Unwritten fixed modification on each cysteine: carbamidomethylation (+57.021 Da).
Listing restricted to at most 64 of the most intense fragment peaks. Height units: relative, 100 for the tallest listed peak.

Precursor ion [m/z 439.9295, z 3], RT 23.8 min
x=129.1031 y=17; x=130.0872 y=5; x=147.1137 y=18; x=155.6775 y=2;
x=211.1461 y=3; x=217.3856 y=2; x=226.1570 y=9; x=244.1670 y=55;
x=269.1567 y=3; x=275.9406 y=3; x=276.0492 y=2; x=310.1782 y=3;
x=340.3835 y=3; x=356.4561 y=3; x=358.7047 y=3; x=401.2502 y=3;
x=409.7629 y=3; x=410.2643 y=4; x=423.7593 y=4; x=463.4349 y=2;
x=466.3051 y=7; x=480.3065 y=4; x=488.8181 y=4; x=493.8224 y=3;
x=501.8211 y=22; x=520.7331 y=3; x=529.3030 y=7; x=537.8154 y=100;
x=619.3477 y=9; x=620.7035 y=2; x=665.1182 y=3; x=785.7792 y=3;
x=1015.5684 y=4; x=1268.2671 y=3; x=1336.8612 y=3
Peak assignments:
147.1137 y1
244.1670 y2
269.1567 b4^2
423.7593 b7^2
480.3065 b8^2
537.8154 b9^2
129.1031 y1-H2O
130.0872 y1-NH3
226.1570 y2-H2O
619.3477 b5-NH3
310.1782 b5-NH3^2
358.7047 b6-NH3^2
529.3030 b9-NH3^2
211.1461 int. PI
Peptide: RSHRVPIIDPK 99%
Modifications: none
Calculated mass: 1316.7677 Da
Mass error: -0.8 ppm
Protein match: Eukaryotic translation initiation factor 4 gamma 3 isoform X1 (LOC113495640, A0A7E5VPR5)
Position in protein: 329-339
Organism: Trichoplusia ni
Neutral mass: 1316.767 Da

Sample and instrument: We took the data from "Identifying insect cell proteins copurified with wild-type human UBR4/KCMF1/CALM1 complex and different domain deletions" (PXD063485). The sample was sourced from Trichoplusia ni. Enzyme: trypsin. Instrument: Orbitrap Exploris 480, HCD.